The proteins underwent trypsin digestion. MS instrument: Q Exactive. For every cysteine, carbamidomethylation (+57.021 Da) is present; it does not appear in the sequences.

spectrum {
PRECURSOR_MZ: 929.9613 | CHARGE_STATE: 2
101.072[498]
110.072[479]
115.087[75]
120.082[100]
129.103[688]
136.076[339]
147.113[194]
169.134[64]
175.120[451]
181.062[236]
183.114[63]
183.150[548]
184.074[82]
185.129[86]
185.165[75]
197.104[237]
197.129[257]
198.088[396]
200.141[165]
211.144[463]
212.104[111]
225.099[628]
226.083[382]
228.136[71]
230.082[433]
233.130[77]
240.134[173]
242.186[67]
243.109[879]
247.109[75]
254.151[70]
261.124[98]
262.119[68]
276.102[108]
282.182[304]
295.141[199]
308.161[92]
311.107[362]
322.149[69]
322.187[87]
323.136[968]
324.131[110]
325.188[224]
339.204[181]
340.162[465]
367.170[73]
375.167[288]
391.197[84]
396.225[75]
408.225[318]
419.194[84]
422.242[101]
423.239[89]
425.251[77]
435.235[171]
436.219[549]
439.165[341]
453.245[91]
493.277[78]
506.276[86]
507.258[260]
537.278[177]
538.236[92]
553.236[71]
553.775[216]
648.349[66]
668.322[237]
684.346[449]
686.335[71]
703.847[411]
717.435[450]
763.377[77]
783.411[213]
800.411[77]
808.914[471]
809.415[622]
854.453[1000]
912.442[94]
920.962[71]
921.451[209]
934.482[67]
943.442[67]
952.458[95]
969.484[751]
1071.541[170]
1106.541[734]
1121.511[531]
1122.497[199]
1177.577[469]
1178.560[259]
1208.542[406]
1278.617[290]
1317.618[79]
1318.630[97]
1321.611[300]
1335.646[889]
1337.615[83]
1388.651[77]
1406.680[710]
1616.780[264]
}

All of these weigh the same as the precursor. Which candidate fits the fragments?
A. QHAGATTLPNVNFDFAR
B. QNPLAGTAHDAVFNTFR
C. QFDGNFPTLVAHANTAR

The answer is B, QNPLAGTAHDAVFNTFR. b and y ions matched in the spectrum: 1 for A, 20 for B and 1 for C.

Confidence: very high
Labelled peaks: a1 101.072, imm H 110.072, imm F 120.082, y1 175.120, internal PL-CO 183.150, internal LA 185.129, internal PL 211.144, internal NP 212.104, b2-H2O 225.099, b2-NH3 226.083, b2 243.109, internal FN 262.119, internal PLA 282.182, b3-H2O 322.149, y2 322.187, b3-NH3 323.136, internal AHD 324.131, internal NPL 325.188, internal PLAG 339.204, b3 340.162, internal GTAH 367.170, internal NPLA 396.225, y3 423.239, a4 425.251, b4-H2O 435.235, b4-NH3 436.219, b4 453.245, b5-H2O 506.276, b5-NH3 507.258, y4 537.278, y9++ 553.775, y12++ 668.322, y5 684.346, y13++ 703.847, y6 783.411, y15-NH3++ 800.411, y15++ 808.914, y15++ isotope 809.415, y7 854.453, prec-H2O++ 920.962, prec-NH3++ 921.451, y8-NH3 952.458, y8 969.484, y9 1106.541, y10 1177.577, y11 1278.617, y12-H2O 1317.618, y12-NH3 1318.630, y12 1335.646, y13 1406.680